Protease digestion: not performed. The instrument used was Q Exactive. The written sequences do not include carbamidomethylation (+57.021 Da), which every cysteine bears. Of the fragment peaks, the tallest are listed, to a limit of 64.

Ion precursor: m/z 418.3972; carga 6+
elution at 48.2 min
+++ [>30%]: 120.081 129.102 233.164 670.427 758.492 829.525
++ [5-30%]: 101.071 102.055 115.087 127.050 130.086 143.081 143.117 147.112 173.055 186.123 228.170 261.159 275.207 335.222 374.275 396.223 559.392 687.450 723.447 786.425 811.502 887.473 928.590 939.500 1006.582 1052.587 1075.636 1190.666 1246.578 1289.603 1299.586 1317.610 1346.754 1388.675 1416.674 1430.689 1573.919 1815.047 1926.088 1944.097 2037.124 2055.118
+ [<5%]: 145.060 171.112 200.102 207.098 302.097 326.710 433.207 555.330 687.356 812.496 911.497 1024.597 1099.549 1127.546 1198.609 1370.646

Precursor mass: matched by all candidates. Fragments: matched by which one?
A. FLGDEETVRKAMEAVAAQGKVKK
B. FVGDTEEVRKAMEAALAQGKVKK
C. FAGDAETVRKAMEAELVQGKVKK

A, namely FLGDEETVRKAMEAVAAQGKVKK. Looking at matched b and y ions, we get 12 for A, 6 for B and 5 for C.

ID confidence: very high, 99%
Ion assignments: {"147.112": "y(1)", "275.207": "y(2)", "374.275": "y(3)", "559.392": "y(5)", "687.450": "y(6)", "758.492": "y(7)", "829.525": "y(8)", "928.590": "y(9)", "1815.047": "y(17)", "1944.097": "y(18)", "261.159": "b(2)", "433.207": "b(4)", "129.102": "y(1)-H2O", "130.086": "y(1)-NH3", "670.427": "y(6)-NH3", "812.496": "y(8)-NH3", "1926.088": "y(18)-H2O", "2055.118": "y(19)-H2O", "233.164": "a(2)", "115.087": "int. AA-CO", "143.081": "int. AA", "143.117": "int. LG-CO", "145.060": "int. GD-CO", "171.112": "int. LG", "173.055": "int. GD", "186.123": "int. GK", "200.102": "int. AQ", "228.170": "int. KV", "302.097": "int. GDE", "101.071": "Q immonium", "102.055": "E immonium", "120.081": "F immonium"}